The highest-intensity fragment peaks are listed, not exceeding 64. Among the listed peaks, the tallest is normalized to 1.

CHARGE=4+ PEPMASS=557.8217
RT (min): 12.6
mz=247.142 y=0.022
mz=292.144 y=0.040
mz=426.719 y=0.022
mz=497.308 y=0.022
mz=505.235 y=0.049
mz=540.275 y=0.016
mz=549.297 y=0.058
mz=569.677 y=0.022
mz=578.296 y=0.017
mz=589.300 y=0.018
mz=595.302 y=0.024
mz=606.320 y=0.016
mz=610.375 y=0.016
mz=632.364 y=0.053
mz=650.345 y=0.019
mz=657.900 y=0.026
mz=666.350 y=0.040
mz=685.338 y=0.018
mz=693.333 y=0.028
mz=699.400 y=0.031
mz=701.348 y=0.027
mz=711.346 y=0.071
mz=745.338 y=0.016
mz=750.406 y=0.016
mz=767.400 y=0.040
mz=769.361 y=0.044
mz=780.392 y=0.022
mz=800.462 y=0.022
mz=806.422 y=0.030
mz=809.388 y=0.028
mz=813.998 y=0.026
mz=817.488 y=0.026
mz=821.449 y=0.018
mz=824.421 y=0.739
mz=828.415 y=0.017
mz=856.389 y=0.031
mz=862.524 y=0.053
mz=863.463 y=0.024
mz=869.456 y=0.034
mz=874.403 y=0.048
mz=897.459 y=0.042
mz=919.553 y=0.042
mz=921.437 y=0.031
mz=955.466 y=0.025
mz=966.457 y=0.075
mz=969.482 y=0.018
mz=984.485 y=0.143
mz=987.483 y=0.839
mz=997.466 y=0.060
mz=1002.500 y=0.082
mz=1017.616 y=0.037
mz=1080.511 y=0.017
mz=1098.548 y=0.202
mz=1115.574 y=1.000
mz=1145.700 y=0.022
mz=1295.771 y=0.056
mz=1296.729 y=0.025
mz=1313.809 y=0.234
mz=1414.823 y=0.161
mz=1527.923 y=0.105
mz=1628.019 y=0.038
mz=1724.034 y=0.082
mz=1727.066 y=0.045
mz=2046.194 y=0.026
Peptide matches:
* YQAAAPVLTPAKVTGKSKKRN | 99%
PTMs: none | Molecular formula: C99H170N30O28 | Theoretical neutral mass: 2227.2801 Da | Mass error: -10.0 ppm | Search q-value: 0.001 | Protein match: Dolichyl-diphosphooligosaccharide--protein glycosyltransferase subunit KCP2 (KRTCAP2, Q8N6L1) | Location: 116-136 | Protein's organism: Homo sapiens | Measured neutral mass: 2227.258 Da
Identified fragments: 497.31 [int. PAKVT], 505.24 [b5], 606.32 [b12^2], 632.36 [y5], 699.40 [b20^3], 701.35 [b7], 800.46 [y7-NH3], 814.00 [y15^2], 817.49 [y7], 862.52 [y16^2], 897.46 [b9-H2O], 1017.62 [y9], 1145.70 [y10], 1295.77 [y12-H2O], 1296.73 [y12-NH3], 1313.81 [y12], 1414.82 [y13], 1527.92 [y14], 1724.03 [y16]
Likely co-fragmented peptide: KYGTRYGASL (2+), giving 666.35 [y6], 767.40 [y7], 824.42 [y8], 984.49 [b9], 987.48 [y9]

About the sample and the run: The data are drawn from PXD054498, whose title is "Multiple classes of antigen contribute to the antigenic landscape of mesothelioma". Source organism: Homo sapiens. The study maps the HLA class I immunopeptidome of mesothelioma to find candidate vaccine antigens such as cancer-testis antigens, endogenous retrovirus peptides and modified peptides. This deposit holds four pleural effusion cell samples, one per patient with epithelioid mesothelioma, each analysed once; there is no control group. Was there a digestion step? No, the peptides were measured without protease treatment. The experiment used Bruker Daltonics timsTOF series as its mass spectrometer.